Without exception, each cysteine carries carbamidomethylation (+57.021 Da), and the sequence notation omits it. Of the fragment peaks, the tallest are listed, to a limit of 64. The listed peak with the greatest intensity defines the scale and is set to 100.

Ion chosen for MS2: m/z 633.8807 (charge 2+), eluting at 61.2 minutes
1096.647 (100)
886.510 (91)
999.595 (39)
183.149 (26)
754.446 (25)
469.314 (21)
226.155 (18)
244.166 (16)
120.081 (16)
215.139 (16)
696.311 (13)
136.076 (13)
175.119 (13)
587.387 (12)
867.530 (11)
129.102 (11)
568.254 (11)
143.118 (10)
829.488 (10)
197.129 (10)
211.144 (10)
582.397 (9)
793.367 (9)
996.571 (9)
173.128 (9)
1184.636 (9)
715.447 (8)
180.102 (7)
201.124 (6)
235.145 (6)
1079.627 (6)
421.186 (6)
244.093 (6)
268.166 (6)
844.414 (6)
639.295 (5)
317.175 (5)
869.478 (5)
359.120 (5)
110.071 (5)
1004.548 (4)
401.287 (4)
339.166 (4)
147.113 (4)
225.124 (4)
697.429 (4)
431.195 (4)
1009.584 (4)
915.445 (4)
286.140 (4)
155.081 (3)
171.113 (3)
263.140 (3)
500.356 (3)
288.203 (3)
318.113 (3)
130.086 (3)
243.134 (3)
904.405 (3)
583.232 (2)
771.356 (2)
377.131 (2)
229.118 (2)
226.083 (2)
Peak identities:
175.119	y1+
288.203	y2+
401.287	y3+
500.356	y4+
587.387	y5+
715.447	y6+
829.488	y7+
886.510	y8+
999.595	y9+
1096.647	y10+
171.113	b2+
268.166	b3+
697.429	y6-H2O+
869.478	y8-NH3+
1079.627	y10-NH3+
143.118	a2+
183.149	internal IP-CO
211.144	internal IP
Top candidate: GIPLGNQSVLLR
Confidence: almost certain
Mods: none; Chemical formula: C56H99N17O16; Precursor error: +1.0 ppm; Share of listed intensity explained: 51%; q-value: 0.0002; Specificity: one end was not made by the enzyme; Order not fixed by the main ion series: G1-I2

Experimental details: Enzymatic digestion was performed using trypsin. The data come from Orbitrap Exploris 480.